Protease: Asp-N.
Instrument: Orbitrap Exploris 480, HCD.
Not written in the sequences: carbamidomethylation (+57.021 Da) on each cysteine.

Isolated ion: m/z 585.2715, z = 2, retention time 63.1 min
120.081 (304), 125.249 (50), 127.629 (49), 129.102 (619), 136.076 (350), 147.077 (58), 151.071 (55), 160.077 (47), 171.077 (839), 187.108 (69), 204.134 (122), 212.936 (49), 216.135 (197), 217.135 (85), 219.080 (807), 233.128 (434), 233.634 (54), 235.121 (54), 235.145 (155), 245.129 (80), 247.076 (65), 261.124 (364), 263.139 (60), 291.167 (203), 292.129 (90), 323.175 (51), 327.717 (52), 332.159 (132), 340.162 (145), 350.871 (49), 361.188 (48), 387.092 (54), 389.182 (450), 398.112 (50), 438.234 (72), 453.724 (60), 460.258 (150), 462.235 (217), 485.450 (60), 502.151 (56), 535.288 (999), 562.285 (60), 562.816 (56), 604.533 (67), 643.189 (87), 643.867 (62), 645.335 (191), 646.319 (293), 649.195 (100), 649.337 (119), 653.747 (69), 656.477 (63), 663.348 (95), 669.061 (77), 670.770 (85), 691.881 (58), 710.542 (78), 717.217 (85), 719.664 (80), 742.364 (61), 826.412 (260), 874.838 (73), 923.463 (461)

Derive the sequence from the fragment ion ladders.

The precursor's neutral mass is 1168.528 Da, given m/z 585.2715 and charge 2+.

Start at 19.018 (water plus a proton) and follow the y series from the C-terminus:
y2 204.134: +185.116 = possibly G + K
y3 291.167: +87.033 = S
y4 438.234: +147.067 = F
y5 535.288: +97.054 = P
y6 663.348: +128.060 = Q
y7 826.412: +163.064 = Y
y8 923.463: +97.051 = P
From the final y ion to the whole peptide (MH+): 246.07 = possibly D + M

Combined: {246.07}PYQPFS{185.116}. These steps give only the mass of each gap.

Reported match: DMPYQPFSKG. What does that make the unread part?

246.07: DM, 246.067 by calculation
185.116: KG, 185.116 by calculation
Peptide mass: 1168.522 Da (calculated).

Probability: 0.99
Peak identities:
m/z 120.081: Imm-F
m/z 136.076: Imm-Y
m/z 187.108: y2-NH3
m/z 204.134: y2
m/z 216.135: SK internal
m/z 217.135: PF-CO internal
m/z 219.080: a2
m/z 233.128: PY-CO internal
m/z 245.129: PF internal
m/z 247.076: b2
m/z 261.124: PY internal
m/z 291.167: y3
m/z 292.129: YQ internal
m/z 323.175: y6-H2O++
m/z 332.159: PFS internal
m/z 389.182: PYQ internal
m/z 438.234: y4
m/z 453.724: y8-NH3++
m/z 460.258: PFSK internal
m/z 462.235: y8++
m/z 535.288: y5
m/z 645.335: y6-H2O
m/z 646.319: y6-NH3
m/z 663.348: y6
m/z 826.412: y7
m/z 923.463: y8